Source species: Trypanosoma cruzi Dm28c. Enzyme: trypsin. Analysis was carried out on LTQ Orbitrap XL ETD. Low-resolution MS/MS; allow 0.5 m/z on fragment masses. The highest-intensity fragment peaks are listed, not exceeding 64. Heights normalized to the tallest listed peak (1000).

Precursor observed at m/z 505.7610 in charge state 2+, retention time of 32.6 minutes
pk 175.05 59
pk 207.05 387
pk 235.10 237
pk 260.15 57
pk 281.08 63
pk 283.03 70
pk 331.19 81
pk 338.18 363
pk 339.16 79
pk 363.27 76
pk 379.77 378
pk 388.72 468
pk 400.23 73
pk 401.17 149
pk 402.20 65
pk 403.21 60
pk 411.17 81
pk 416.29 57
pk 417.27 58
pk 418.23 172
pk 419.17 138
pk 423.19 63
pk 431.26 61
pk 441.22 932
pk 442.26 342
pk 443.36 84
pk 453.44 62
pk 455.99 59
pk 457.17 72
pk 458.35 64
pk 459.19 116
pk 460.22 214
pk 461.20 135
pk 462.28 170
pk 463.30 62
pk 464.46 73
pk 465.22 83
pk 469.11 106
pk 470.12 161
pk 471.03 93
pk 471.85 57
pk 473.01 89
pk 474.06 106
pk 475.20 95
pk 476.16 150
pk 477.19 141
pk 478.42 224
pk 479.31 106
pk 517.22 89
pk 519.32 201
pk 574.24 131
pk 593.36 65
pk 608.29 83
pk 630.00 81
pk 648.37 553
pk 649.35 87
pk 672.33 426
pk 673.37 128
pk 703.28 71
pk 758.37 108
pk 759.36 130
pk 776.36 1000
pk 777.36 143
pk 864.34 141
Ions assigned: 776.36 (y7), 648.37 (y6), 388.72 (y7^2+), 207.05 (a2), 235.10 (b2), 519.32 (y5), 418.23 (y4), 462.28 (y8^2+), 401.17 (y4-17), 777.36 (y7 isotope), 864.34 (b8), 759.36 (y7-17), 758.37 (y7-18), 649.35 (y6 isotope), 331.19 (y3), 363.27 (b3), 400.23 (y4-18), 593.36 (b5), 260.15 (y2)
Match: SFQETSAIK
Conf.: very strong, 99%
Modified residues: none
Chemical formula: C44H71N11O16
Mass error: -0.6 ppm
Share of listed intensity explained: 41%
Backbone bonds with an ion: 8 of 8
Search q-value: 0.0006
Order not shown by the fragments: none